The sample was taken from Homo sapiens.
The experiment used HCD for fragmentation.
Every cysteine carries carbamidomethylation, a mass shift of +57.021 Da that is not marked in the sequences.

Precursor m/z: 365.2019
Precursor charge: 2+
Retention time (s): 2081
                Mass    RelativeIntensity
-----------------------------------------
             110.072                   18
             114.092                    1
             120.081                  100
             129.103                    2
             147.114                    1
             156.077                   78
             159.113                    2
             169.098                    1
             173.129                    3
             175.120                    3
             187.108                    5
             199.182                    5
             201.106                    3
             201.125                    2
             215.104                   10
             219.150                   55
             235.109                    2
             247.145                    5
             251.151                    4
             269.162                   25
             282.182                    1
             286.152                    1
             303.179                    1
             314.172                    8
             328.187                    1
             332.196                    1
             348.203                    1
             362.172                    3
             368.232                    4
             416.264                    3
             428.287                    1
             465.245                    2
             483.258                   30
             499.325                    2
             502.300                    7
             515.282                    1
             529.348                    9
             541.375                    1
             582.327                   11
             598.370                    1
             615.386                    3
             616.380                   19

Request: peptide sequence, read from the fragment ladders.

A precursor at m/z 365.2019 with charge 2+ means a neutral mass of 728.389 Da.

y series, reading in from the C-terminus, initial value water plus a proton (19.018):
y1 156.077: +137.059 = H
y2 269.162: +113.085 = L/I
y3 368.232: +99.070 = V
y4 483.258: +115.026 = D
y5 582.327: +99.069 = V
Interval from the last y ion to the full peptide (MH+): 147.07 = F

b ladder as read from the N-terminus, with a proton (1.007) as the base:
b2 247.145: +246.138 = possibly F + V
b3 362.172: +115.027 = D
From: last b ion; to: whole peptide (MH+ - H2O); difference: 349.21 = a gap, left open

FVDVIH is the matched peptide, and its calculated mass is 728.386 Da. The mass differences alone cannot distinguish L from I.

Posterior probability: 0.95
Fragment assignments: 110.072 imm. H | 120.081 imm. F | 156.077 y1 | 187.108 VD-CO internal | 215.104 VD internal | 219.150 a2 | 247.145 b2 | 251.151 y2-H2O | 269.162 y2 | 314.172 VDV internal | 328.187 DVI internal | 362.172 b3 | 368.232 y3 | 465.245 y4-H2O | 483.258 y4 | 582.327 y5